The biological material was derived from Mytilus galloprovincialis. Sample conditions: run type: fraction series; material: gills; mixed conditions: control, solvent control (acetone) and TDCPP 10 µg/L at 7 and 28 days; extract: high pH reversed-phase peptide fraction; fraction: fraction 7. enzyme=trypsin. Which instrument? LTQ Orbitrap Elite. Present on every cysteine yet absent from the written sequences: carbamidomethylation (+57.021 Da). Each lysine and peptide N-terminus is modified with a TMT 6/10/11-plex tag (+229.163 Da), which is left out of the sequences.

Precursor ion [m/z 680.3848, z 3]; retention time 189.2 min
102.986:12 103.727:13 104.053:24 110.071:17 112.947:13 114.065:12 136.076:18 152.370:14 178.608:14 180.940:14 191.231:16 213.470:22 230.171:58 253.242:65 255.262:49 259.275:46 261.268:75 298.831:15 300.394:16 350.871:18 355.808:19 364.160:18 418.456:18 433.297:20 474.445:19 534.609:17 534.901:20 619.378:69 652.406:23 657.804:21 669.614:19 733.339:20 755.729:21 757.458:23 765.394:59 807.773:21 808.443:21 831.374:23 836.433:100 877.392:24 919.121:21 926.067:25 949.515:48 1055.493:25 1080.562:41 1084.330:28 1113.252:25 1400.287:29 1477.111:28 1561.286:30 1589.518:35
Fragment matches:
433.297: y(2)
619.378: y(3)
765.394: b(5)
836.433: b(6)
949.515: b(7)
1080.562: b(8)
808.443: a(6)
104.053: immonium M
136.076: immonium Y
230.171: cleaved tag
Interpretation: YVSEGAIMVQIWGK
Reliability: high
Also possible: none close
Chemical formula: C89[13C]8H153N19[15N]2O24S | Precursor mass error: -0.1 ppm | Protein: Kinesin-like protein 6 (MGAL_10B076304, A0A8B6FW02) | Protein positions: 813-826 | Species: Mytilus galloprovincialis | Residues whose order the peaks leave open: Y1-G5, V9-I11, G13-K14